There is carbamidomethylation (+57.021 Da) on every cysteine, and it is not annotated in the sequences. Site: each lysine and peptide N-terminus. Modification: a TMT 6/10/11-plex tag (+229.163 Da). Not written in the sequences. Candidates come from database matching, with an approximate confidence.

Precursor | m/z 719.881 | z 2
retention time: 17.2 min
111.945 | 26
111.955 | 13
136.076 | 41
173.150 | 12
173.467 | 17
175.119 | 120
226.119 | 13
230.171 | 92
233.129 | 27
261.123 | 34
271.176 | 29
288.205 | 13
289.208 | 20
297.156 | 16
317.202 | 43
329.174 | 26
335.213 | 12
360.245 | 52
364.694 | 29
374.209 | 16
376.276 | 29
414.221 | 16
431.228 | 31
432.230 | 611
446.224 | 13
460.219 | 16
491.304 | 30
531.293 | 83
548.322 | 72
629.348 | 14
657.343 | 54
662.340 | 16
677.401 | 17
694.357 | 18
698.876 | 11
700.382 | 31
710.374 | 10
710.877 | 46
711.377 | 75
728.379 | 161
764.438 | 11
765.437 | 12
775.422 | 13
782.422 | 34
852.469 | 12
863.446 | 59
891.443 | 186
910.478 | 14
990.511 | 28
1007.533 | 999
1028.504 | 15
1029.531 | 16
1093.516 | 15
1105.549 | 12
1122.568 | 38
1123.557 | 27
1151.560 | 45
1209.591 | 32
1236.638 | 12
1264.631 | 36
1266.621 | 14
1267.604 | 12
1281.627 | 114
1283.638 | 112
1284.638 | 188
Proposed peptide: SDPQAYPYLR
Match probability: 99%
Mods: only the fixed ones
Elemental formula: C63[13C]4H100N15[15N]O19
Bonds covered: 8 of 9
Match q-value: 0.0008
Order not fixed by the main ion series: P7-Y8
Peak identities: imm. Y = 136.076, y(1) = 175.119, PQ internal = 226.119, tag ion = 230.171, YP-CO internal = 233.129, YP internal = 261.123, y(2)-NH3 = 271.176, y(2) = 288.205, a(1) = 289.208, PQA internal = 297.156, b(1) = 317.202, PYL internal = 374.209, b(2)-H2O = 414.221, b(2) = 432.230, PQAY internal = 460.219, y(4)-NH3 = 531.293, y(4) = 548.322, a(4) = 629.348, b(4) = 657.343, y(5)-NH3 = 694.357, a(5) = 700.382, b(5)-H2O = 710.374, p-H2O++ = 710.877, y(5) = 711.377, b(5) = 728.379, y(6) = 782.422, a(6) = 863.446, b(6) = 891.443, y(7) = 910.478, y(8)-NH3 = 990.511, y(8) = 1007.533, y(9) = 1122.568, b(8) = 1151.560, b(9) = 1264.631

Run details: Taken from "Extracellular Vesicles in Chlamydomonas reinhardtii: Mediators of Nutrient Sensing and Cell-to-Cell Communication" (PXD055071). The sample is from Chlamydomonas reinhardtii. Conditions of this sample: material: extracellular vesicles from culture medium. The protease here was trypsin. The spectra come from Orbitrap Fusion, and fragmentation was by HCD.